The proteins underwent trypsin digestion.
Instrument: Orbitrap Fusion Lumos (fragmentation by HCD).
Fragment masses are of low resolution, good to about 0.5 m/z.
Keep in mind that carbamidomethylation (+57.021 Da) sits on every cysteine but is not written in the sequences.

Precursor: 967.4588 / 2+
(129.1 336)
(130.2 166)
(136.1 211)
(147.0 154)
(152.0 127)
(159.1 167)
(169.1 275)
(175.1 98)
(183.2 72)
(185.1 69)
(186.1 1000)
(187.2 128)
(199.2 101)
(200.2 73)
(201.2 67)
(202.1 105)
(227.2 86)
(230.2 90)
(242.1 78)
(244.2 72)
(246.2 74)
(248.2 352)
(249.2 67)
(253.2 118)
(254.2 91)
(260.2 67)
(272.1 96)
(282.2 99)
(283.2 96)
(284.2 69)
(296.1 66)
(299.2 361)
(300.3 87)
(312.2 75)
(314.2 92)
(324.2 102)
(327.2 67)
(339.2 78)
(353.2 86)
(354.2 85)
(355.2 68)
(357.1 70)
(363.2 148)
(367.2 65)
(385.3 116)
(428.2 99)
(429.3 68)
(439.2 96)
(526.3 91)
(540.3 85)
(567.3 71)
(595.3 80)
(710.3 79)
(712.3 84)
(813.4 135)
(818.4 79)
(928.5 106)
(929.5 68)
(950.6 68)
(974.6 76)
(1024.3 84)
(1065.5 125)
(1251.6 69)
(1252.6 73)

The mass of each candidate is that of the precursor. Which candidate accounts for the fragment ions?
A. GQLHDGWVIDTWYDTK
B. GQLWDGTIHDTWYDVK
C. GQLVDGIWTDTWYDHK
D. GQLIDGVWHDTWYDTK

It is D, GQLIDGVWHDTWYDTK. Matched b and y ions: 10 for A, 6 for B, 7 for C and 12 for D.

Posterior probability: 0.99
Marked peaks: y1-H2O = 129.1, imm Y = 136.1, y1 = 147.0, imm W = 159.1, b2-NH3 = 169.1, b2 = 186.1, y2-H2O = 230.2, y2 = 248.2, b3-NH3 = 282.2, b3 = 299.2, y3 = 363.2, y4 = 526.3, b6-NH3 = 567.3, y5 = 712.3, y6 = 813.4, y13(2+) = 818.4, y7 = 928.5, y7 M+1 = 929.5, y8 = 1065.5, y9 = 1251.6